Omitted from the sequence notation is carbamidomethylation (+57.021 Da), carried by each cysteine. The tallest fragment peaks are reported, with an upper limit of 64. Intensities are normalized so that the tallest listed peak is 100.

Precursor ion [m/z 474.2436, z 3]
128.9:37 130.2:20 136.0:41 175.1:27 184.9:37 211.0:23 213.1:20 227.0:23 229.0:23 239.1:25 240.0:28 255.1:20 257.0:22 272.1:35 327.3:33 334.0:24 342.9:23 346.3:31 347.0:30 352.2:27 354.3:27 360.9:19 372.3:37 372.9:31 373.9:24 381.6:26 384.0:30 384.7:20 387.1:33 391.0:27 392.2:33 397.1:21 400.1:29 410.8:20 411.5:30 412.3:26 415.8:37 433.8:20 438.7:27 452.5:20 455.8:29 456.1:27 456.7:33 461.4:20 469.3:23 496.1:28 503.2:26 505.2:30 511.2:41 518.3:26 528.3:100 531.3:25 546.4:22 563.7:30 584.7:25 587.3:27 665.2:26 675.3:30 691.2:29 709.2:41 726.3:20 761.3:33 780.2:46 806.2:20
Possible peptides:
1. HEVVDEALQQPR	very likely, 90%
Calculated mass: 1419.7106 Da
Share of listed intensity explained: 21%
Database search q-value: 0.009
Taxon: Trichodesmium erythraeum
Residues whose order the peaks leave open: H1-E6
What each peak is: 175.1 (y1) | 239.1 (a2) | 255.1 (y2-NH3) | 272.1 (y2) | 381.6 (b7-H2O²⁺) | 400.1 (y3) | 511.2 (b9²⁺) | 528.3 (y4) | 709.2 (b6) | 780.2 (b7)

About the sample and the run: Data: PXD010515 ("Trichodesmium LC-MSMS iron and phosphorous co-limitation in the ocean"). The sample is from Trichodesmium erythraeum IMS101. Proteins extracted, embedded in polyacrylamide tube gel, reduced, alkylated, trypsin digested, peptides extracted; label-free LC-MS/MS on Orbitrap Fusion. The sample: strain: IMS101. The protease used was trypsin. Tandem mass spectra were obtained on Orbitrap Fusion. Fragment tolerance: 0.5 m/z.